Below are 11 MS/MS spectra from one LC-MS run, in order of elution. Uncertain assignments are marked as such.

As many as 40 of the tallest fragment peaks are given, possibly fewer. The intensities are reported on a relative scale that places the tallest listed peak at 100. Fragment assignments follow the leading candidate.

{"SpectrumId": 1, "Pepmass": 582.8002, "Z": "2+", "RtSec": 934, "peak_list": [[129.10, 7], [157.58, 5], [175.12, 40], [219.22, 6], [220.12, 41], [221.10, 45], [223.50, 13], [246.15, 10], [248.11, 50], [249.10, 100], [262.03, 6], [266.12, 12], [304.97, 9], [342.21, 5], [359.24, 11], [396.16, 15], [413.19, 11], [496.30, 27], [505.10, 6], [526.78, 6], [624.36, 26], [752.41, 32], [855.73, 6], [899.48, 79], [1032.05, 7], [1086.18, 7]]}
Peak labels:
ion	m/z
y1	175.12
y2	246.15
b2-H2O	248.11
b2-NH3	249.10
b2	266.12
y3-NH3	342.21
y3	359.24
b3-NH3	396.16
b3	413.19
y4	496.30
y5	624.36
y6	752.41
y7	899.48
Peptide: QHFQQHLAR, almost certain
Mods: none; Elemental formula: C51H77N19O13; Explained intensity: 72%; Backbone bonds with an ion: 7 of 8; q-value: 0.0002

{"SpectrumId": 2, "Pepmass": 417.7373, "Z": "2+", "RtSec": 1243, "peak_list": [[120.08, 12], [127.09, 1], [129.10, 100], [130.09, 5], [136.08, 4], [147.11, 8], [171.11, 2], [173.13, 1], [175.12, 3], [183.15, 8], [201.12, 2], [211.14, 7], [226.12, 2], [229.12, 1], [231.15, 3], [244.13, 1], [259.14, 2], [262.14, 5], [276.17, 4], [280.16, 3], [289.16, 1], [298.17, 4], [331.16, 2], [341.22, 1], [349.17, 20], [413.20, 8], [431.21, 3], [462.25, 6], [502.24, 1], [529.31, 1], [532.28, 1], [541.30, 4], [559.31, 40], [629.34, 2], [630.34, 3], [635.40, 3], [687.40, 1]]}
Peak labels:
ion	m/z
imm. F	120.08
y1-H2O	129.10
y1-NH3	130.09
y1	147.11
int LS-CO	173.13
int PL-CO	183.15
int LS	201.12
int PL	211.14
y2-H2O	244.13
b2-NH3	259.14
y2	262.14
b2	276.17
y5^2	280.16
int PLS	298.17
y3-H2O	331.16
y3	349.17
int PLSD	413.20
y4	462.25
y5-H2O	541.30
y5	559.31
y6	687.40
Peptide: FKPLSDK, almost certain
Mods: none; Elemental formula: C39H63N9O11; Explained intensity: 89%; Backbone bonds with an ion: 6 of 6; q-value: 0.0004

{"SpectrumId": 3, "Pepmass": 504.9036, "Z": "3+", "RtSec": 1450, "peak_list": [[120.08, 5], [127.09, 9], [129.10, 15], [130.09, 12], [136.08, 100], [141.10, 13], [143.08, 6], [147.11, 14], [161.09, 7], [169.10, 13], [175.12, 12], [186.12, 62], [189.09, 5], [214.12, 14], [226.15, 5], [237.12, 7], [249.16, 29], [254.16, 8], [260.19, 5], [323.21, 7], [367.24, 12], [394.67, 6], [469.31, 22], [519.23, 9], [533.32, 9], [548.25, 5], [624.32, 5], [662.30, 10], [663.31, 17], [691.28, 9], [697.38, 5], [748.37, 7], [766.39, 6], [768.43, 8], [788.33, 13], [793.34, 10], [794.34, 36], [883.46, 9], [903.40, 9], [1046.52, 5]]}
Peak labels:
ion	m/z
y1	175.12
b2	254.16
b3	367.24
y7^2	394.67
y4	519.23
b5	624.32
y6	691.28
y7	788.33
Peptide: RPLPC(+57.02)TPGDC(+57.02)PSR, highly likely
Mods: carbamidomethylation on C5 and carbamidomethylation on C10; Elemental formula: C61H101N21O20S2; Explained intensity: 13%; Backbone bonds with an ion: 7 of 12; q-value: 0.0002

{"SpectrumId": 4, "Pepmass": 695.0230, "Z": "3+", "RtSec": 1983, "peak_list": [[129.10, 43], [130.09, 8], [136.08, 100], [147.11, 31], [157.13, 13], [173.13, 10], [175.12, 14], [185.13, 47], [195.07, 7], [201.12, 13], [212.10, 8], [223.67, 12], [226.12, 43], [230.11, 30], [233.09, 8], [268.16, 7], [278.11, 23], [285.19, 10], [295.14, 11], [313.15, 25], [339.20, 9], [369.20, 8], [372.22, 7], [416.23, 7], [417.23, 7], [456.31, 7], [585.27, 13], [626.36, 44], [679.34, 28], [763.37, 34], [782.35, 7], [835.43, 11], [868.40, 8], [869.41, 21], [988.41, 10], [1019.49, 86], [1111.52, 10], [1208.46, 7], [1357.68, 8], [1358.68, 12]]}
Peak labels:
ion	m/z
a2	157.13
y1	175.12
b2	185.13
b3-H2O	268.16
int PTN-H2O	295.14
int PTN	313.15
int PQL	339.20
y3	369.20
y5	585.27
y12^2	679.34
y7	835.43
y9	1019.49
y12	1357.68
y12 isotope	1358.68
Peptide: IATQPTNPQLPSHISEHGR, highly likely
Mods: none; Elemental formula: C89H143N29O29; Explained intensity: 36%; Backbone bonds with an ion: 7 of 18; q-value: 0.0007

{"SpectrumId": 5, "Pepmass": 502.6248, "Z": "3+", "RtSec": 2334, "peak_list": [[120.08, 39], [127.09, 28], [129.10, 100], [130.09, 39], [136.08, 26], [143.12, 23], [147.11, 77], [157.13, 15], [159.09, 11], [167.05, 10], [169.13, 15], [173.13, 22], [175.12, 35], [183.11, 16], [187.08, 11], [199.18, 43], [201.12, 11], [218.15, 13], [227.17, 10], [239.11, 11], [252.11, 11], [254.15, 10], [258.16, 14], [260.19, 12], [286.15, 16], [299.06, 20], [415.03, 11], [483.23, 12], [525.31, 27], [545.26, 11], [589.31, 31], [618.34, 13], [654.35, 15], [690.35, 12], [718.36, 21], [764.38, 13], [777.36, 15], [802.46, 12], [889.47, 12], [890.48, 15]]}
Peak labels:
ion	m/z
y1-H2O	129.10
y1-NH3	130.09
y1	147.11
a2	199.18
y2-NH3	201.12
y2	218.15
b2	227.17
Peptide: LIPVTHEQGTVLAK, about even

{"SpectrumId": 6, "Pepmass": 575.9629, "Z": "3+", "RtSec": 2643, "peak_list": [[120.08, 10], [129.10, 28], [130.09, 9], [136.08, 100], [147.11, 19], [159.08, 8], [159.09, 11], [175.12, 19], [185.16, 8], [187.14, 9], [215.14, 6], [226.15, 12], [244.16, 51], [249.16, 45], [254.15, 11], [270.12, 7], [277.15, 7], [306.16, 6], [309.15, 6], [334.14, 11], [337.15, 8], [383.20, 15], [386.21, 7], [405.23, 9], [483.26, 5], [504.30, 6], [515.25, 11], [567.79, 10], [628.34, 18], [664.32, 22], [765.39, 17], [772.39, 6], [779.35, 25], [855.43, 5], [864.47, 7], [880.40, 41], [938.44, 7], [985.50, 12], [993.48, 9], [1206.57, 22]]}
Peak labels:
ion	m/z
y1-H2O	129.10
y1-NH3	130.09
imm. Y	136.08
y1	147.11
y2-H2O	226.15
y2	244.16
a2	249.16
b2	277.15
y6	772.39
b7	855.43
y8	985.50
Peptide: YISTYINVQERDPK, highly likely
Mods: none; Elemental formula: C77H120N20O25; Explained intensity: 46%; Backbone bonds with an ion: 6 of 13; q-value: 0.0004

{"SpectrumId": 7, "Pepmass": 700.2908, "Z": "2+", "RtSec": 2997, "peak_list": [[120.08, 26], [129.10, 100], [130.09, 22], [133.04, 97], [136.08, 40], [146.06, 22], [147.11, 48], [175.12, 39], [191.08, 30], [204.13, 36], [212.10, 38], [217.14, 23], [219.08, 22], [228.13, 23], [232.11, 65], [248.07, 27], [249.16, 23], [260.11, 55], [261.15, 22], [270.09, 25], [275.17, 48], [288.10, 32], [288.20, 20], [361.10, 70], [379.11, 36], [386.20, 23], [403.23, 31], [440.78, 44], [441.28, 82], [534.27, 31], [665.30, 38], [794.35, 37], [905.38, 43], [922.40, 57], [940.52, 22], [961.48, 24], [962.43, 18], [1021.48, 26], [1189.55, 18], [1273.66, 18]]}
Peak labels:
ion	m/z
y1-H2O	129.10
y1-NH3	130.09
imm. C(cam)	133.04
y1	147.11
a2	191.08
y2	204.13
b2	219.08
y3	275.17
b3-H2O	361.10
b3	379.11
y4-NH3	386.20
y4	403.23
y5	534.27
y6	665.30
y7	794.35
y8-NH3	905.38
y8	922.40
y9	1021.48
Peptide: MSC(+57.02)VQEMMQAGK, almost certain
Mods: carbamidomethylation on C3; Elemental formula: C54H94N16O19S4; Explained intensity: 53%; Backbone bonds with an ion: 10 of 11; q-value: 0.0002

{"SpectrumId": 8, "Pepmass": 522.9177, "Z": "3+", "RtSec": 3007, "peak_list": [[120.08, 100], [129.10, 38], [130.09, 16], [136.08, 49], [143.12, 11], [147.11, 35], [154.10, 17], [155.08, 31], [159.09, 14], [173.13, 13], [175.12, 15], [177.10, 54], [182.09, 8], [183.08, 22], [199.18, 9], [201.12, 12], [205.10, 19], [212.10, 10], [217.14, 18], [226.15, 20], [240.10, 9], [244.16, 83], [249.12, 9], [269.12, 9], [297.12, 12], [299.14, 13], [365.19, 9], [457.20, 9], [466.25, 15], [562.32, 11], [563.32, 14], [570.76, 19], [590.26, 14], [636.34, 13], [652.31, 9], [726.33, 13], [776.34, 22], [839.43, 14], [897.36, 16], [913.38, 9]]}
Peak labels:
ion	m/z
y1-H2O	129.10
y1-NH3	130.09
y1	147.11
imm. W	159.09
b2-H2O	182.09
b2-NH3	183.08
y2-H2O	226.15
b3-NH3	240.10
y2	244.16
b4-NH3	297.12
int GGLH	365.19
y7^2	457.20
y10^2	570.76
y5	590.26
b8-H2O	636.34
y6	776.34
Peptide: QAGGLGGLHWC(+57.02)GEPK, highly likely
Mods: carbamidomethylation on C11; Elemental formula: C68H103N21O20S; Explained intensity: 41%; Backbone bonds with an ion: 6 of 14; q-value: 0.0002

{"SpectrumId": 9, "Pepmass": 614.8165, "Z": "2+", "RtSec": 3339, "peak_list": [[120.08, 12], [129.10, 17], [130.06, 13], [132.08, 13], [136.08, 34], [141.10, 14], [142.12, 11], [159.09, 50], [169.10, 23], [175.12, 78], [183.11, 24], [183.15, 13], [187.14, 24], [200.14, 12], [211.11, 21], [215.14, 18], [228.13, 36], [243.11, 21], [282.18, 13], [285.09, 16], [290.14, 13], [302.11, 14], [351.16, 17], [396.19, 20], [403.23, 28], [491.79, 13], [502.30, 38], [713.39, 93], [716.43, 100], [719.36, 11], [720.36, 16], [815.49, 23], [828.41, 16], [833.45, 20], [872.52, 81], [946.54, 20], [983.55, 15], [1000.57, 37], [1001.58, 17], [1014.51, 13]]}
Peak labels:
ion	m/z
imm. W	159.09
y1	175.12
a2	187.14
b2	215.14
y7	713.39
y8	828.41
y9	1014.51
Peptide: LTWDPSSPGLR, highly likely
Mods: none; Elemental formula: C55H85N15O17; Explained intensity: 27%; Backbone bonds with an ion: 4 of 10; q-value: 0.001
Further peaks fit a co-eluting peptide: LNQGVTLVLDR [z=2] - b2 228.13, y2 290.14, y3 403.23, y4 502.30, y6 716.43, y7 815.49, y8 872.52, y9 1000.57

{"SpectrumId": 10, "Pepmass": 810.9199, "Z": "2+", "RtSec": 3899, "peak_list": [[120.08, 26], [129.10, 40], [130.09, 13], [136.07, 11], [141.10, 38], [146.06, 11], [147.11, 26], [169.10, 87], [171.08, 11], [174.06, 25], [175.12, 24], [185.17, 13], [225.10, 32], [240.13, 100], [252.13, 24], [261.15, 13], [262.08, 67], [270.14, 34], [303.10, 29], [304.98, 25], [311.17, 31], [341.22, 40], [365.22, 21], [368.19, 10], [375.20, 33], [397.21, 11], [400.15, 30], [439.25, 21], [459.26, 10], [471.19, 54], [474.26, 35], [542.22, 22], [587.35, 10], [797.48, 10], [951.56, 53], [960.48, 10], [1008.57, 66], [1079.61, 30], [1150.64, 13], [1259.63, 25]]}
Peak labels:
ion	m/z
y1-H2O	129.10
y1-NH3	130.09
a1	146.06
y1	147.11
b1	174.06
int PAA	240.13
int PGP	252.13
y2	261.15
b2	303.10
int PAAA	311.17
int PGPL	365.22
int PAAAG	368.19
y3	375.20
b3	400.15
b4	471.19
y4	474.26
b5	542.22
y5	587.35
y7	797.48
y9	951.56
y10	1008.57
y11	1079.61
y12	1150.64
Peptide: (+42.01)-MEPAAAGPGPLIVNNK, almost certain
Mods: acetylation on the N-terminus; Elemental formula: C71H117N19O22S; Explained intensity: 59%; Backbone bonds with an ion: 13 of 15; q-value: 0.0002

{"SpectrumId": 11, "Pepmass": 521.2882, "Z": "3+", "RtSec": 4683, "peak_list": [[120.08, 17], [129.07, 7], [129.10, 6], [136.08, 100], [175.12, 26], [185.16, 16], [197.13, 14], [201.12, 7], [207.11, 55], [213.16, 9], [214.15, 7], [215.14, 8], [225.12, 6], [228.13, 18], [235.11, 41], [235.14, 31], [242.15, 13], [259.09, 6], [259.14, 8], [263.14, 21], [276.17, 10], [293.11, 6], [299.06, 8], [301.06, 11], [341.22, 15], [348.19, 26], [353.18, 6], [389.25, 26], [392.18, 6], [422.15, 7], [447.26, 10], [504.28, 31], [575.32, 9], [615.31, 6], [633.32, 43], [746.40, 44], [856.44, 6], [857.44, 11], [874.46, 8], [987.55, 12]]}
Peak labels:
ion	m/z
imm. Y	136.08
y1	175.12
int IV-CO	185.16
int LT-H2O	197.13
a2	207.11
int IV	213.16
int QL-CO	214.15
int LT	215.14
int VQ	228.13
b2	235.11
int QL	242.15
y2-NH3	259.14
y2	276.17
int IVQ	341.22
b3	348.19
y3	389.25
b4	447.26
y4	504.28
b5	575.32
y5-H2O	615.31
y5	633.32
y6	746.40
y7-H2O	856.44
y7-NH3	857.44
y7	874.46
y8	987.55
Peptide: AYIVQLQIEDLTR, almost certain
Mods: none; Elemental formula: C70H116N18O22; Explained intensity: 80%; Backbone bonds with an ion: 11 of 12; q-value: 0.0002

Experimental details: Source species: Mus musculus. Recorded for this sample: material: male germ cells; fraction: fraction 3. The protease here was trypsin. How were the spectra acquired? On Q Exactive HF, using HCD.